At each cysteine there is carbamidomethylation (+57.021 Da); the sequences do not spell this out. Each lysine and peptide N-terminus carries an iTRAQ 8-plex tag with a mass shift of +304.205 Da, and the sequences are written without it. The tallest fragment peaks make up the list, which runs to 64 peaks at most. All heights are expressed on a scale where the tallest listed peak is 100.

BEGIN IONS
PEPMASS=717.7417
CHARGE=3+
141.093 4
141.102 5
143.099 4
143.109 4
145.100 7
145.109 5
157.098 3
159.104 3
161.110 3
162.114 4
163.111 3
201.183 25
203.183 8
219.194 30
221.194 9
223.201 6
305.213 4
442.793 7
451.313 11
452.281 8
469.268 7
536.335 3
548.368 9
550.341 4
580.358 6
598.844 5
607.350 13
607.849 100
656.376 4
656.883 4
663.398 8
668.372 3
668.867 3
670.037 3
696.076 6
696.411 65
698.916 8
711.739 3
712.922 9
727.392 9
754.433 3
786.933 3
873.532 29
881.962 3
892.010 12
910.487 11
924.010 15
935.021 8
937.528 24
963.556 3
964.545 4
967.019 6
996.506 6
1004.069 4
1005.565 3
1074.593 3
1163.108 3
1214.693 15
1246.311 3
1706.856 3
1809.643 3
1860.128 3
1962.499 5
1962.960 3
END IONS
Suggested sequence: FKGGTDPIM[Oxidation]EK, probability 99%
Mods: oxidation on M9 | Explained intensity: 54% | Backbone bonds with an ion: 8 of 10 | Stretches of unproven order: G3-T5
Matched peaks: 451.31 = y1; 580.36 = y2; 727.39 = y3; 937.53 = y5; 469.27 = y5^2; 452.28 = b1; 442.79 = b2^2; 550.34 = b5^2; 1214.69 = b6; 607.85 = b6^2; 656.38 = b7^2; 712.92 = b8^2; 663.40 = y3-CH4SO; 873.53 = y5-CH4SO; 598.84 = b6-H2O^2; 696.41 = precursor-CH4SO^3; 711.74 = precursor-H2O^3; 305.21 = whole tag; 656.88 = b7^2 M+1

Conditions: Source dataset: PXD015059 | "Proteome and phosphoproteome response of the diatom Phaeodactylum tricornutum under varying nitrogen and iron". Sample source (organism): Phaeodactylum tricornutum. The diatom Phaeodactylum tricornutum was grown under varying iron levels over a diel cycle, or under short-term nitrogen changes with different nitrogen sources. The proteome and phosphoproteome were profiled with iTRAQ labelling to find phosphorylation changes tied to nutrient status. The sample: material: cells; fraction: fraction 3. These spectra were measured on LTQ Orbitrap Velos.